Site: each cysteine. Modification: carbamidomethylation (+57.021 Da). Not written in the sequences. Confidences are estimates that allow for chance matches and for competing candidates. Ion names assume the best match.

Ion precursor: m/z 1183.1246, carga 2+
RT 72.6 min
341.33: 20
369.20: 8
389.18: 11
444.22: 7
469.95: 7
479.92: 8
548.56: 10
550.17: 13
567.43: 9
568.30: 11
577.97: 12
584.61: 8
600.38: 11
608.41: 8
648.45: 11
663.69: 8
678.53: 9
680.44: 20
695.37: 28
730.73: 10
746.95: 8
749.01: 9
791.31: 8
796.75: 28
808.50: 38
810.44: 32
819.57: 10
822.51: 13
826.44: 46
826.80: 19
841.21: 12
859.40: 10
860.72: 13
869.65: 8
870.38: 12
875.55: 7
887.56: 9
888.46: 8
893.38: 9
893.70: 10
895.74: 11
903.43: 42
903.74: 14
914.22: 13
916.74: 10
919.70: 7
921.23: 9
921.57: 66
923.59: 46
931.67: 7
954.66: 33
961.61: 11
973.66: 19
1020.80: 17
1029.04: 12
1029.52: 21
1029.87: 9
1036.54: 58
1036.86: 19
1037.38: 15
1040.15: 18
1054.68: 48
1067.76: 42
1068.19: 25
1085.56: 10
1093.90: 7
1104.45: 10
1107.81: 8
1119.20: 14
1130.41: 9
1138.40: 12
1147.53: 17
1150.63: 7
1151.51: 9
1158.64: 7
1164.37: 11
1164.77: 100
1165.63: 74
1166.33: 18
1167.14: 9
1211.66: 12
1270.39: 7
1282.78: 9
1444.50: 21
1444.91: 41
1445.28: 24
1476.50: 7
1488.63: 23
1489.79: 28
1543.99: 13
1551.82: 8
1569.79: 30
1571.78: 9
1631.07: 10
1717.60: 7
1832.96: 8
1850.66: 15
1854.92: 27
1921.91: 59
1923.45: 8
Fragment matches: y4 444.22, b5 648.45, y8 796.75, b7 822.51, b16++ 869.65, b8-H2O 903.43, b8 921.57, y10 954.66, b11 1282.78, y14 1444.91, y15 1543.99, b14-H2O 1551.82, b14 1569.79, y16 1631.07, b17-H2O 1832.96, y18 1854.92, b18 1921.91
Putative IDs:
#1 IFLHHSSVPYTESAPALAPVTK, 0.99
Precursor error: -5.6 ppm
Bond coverage: 10 of 21
Protein's organism: Prymnesium parvum
Residues the ladder does not order: I1-H4, P9-T11, S13-A14, P15-A16, L17-A18, P19-K22

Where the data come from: Sample organism: Prymnesium parvum. Sample conditions: strain: 12B1; material: lyophilized cell pellet; extract: tryptic peptides (urea/SDS lysate). The proteins had been digested by trypsin. MS instrument: Orbitrap Fusion | fragmentation: CID. Fragment m/z values are accurate only to about 0.5.